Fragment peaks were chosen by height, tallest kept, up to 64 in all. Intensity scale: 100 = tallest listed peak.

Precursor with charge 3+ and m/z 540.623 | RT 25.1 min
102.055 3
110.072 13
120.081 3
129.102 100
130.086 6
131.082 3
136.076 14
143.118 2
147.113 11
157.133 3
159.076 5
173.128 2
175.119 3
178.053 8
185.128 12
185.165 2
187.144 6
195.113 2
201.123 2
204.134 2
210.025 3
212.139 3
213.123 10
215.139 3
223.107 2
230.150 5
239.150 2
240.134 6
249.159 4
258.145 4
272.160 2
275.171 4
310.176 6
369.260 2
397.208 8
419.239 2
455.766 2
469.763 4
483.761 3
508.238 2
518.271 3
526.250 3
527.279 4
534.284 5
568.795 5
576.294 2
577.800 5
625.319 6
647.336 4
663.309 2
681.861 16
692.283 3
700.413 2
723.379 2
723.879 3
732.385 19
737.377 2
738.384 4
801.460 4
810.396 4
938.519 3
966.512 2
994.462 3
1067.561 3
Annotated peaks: y1+ (147.113), y2+ (310.176), y3+ (397.208), y4+ (526.250), y5+ (663.309), y8+ (994.462), y10++ (625.319), y11++ (681.861), y12++ (732.385), b2+ (258.145), b12++ (737.377), y1-NH3+ (130.086), y4-H2O+ (508.238), y12-H2O++ (723.379), b2-H2O+ (240.134), b11-NH3++ (647.336), a1+ (129.102), a2+ (230.150), int TI-CO (187.144), int TI (215.139), int IVR (369.260), imm. E (102.055), imm. H (110.072), imm. Y (136.076), y12-H2O++ isotope (723.879)
Possible sequences: {"[Carbamidomethyl]-VTIVRPYAHESYK": "90%"}
Monoisotopic mass: 1618.8467 Da
Bond coverage: 9 of 12
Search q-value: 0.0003

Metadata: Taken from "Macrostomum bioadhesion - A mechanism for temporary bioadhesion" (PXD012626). The sample was taken from Macrostomum lignano. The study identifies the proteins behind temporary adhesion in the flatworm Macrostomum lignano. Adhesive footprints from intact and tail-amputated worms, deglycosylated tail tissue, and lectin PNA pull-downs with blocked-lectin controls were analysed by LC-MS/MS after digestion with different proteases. Experimental condition: strain: DV1; material: adhesive footprints. enzyme=trypsin. Instrument: Q Exactive (fragmentation by HCD).